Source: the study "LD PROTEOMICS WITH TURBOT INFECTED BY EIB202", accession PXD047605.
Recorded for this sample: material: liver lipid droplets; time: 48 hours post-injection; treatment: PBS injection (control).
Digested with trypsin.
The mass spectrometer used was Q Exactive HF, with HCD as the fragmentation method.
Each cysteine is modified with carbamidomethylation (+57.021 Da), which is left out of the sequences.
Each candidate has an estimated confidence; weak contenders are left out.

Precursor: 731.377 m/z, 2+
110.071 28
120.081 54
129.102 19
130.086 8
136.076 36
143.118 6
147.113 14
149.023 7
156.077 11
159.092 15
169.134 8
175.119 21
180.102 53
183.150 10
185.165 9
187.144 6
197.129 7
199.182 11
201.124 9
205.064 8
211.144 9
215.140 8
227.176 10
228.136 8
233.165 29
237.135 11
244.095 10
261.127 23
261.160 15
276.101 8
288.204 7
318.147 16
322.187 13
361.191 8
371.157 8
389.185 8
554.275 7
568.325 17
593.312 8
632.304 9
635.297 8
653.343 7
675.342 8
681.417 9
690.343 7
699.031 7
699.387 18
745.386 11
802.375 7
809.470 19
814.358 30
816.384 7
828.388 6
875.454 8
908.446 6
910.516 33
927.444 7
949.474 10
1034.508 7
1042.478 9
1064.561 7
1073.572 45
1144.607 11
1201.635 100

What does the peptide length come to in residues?
Residues: 12.

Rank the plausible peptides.
  IM(ox)GAYTQIFVFR: highly likely, 90%

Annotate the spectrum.
1201.635  y10
120.081  imm(F)
1073.572  y8
136.076  imm(Y)
910.516  y7
233.165  int. IF-CO
261.127  b2
175.119  y1
809.470  y6
568.325  y4
318.147  b3
261.160  int. IF
322.187  y2
1144.607  y9
681.417  y5
276.101  int. M(ox)GA
205.064  int. M(ox)G
389.185  b4
635.297  b6-H2O
361.191  a4
197.129  b2-CH4SO

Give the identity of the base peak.
Peak m/z 1201.635 -> y10: the last 10 residues (GAYTQIFVFR), charge 1+.